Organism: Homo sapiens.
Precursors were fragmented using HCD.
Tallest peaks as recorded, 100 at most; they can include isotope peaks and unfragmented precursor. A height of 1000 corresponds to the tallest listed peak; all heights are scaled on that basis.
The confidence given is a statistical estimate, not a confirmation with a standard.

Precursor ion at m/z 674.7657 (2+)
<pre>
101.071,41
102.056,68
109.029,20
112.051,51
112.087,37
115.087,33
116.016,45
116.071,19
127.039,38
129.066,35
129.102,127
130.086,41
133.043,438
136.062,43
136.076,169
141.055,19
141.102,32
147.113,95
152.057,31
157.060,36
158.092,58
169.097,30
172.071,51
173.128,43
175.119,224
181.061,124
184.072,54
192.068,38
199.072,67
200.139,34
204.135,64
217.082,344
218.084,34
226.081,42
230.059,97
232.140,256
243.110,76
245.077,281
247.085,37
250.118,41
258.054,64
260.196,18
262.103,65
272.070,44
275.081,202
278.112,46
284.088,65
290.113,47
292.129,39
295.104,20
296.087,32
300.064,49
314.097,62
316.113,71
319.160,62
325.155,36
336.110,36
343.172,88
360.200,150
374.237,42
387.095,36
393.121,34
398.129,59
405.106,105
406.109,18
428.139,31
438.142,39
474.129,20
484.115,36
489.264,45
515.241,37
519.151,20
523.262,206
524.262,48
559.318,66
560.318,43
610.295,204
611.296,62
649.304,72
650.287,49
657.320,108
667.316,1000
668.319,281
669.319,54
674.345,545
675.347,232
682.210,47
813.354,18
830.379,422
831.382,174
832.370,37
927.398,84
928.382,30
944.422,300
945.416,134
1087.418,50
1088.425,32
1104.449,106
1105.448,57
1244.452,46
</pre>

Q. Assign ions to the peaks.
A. y1 = 175.12, y2 = 232.14, y3 = 360.20, y4 = 523.26, y5 = 610.30, y6 = 667.32, y7 = 830.38, y8 = 944.42, y9 = 1104.45, b2 = 245.08, b3 = 405.11, b4 = 519.15, b5 = 682.21, y1-NH3 = 158.09, y3-NH3 = 343.17, y6-H2O = 649.30, y6-NH3 = 650.29, y6-H2O^2 = 325.16, y7-NH3 = 813.35, y8-NH3 = 927.40, y9-NH3 = 1087.42, b3-H2O = 387.10, a2 = 217.08, int C[+57.0215]N-CO = 247.09, int NY-CO = 250.12, int C[+57.0215]N = 275.08, int NY = 278.11, int YQ = 292.13, int C[+57.0215]NY = 438.14, immonium Q = 101.07, immonium E = 102.06, immonium R-NH3 = 112.09, immonium C(cam) = 133.04, immonium Y = 136.08, a2 13C = 218.08, b3 13C = 406.11, y4 13C = 524.26, y5 13C = 611.30, y6 13C = 668.32, y6 13C2 = 669.32, y7 13C = 831.38, y9-NH3 13C = 1088.43, y9 13C = 1105.45

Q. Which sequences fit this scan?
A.
* DEC[+57.0215]NYGSYQGR (high, 99%)